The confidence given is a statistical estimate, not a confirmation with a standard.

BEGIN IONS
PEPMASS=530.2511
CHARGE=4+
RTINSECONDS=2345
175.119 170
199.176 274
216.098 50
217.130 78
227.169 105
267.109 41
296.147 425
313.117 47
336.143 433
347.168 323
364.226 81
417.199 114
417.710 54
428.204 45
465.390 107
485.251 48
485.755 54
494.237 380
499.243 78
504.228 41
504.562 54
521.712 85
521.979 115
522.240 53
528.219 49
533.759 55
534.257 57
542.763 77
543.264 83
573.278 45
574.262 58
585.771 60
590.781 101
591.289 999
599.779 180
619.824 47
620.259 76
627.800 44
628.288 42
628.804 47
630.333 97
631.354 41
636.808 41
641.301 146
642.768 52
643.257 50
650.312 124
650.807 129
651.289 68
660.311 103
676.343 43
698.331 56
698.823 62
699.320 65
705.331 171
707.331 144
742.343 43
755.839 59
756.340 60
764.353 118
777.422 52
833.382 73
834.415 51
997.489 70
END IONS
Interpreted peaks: 175.12 = y(1) +R; 347.17 = y(3) +GD; 494.24 = y(4) +F; 591.29 = y(5) +P; 296.15 = y(5)^2; 705.33 = y(6) +N; 630.33 = b(5); 834.42 = b(7) +FG; 997.49 = b(8) +Y; 499.24 = b(8)^2; 542.76 = b(9)^2 +S; 599.78 = b(10)^2 +N; 650.31 = b(11)^2 +T; 707.33 = b(12)^2 +N; 764.35 = b(13)^2 +N; 573.28 = y(5)-H2O; 574.26 = y(5)-NH3; 533.76 = b(9)-H2O^2; 590.78 = b(10)-H2O^2; 641.30 = b(11)-H2O^2; 698.33 = b(12)-H2O^2; 698.82 = b(12)-NH3^2; 755.84 = b(13)-NH3^2; 216.10 = int NT; 267.11 = int HE; 534.26 = b(9)-H2O^2+i; 543.26 = b(9)^2+i; 699.32 = b(12)-NH3^2+i; 756.34 = b(13)-NH3^2+i
Likeliest peptide: LLHEHFGYSNTNNPFGDR
Certainty: confident, 99%
Alternatives: nothing close
Modified residues: none
Molecular formula: C94H132N28O29
Mass error: +1.8 ppm
Backbone bonds with an ion: 11 of 17

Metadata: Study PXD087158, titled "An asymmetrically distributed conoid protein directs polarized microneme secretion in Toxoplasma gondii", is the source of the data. Sample source (organism): Toxoplasma gondii ME49. Recorded for this sample: extract: streptavidin enrichment of biotinylated proteins, in-gel tryptic digest. Digestion protease: trypsin.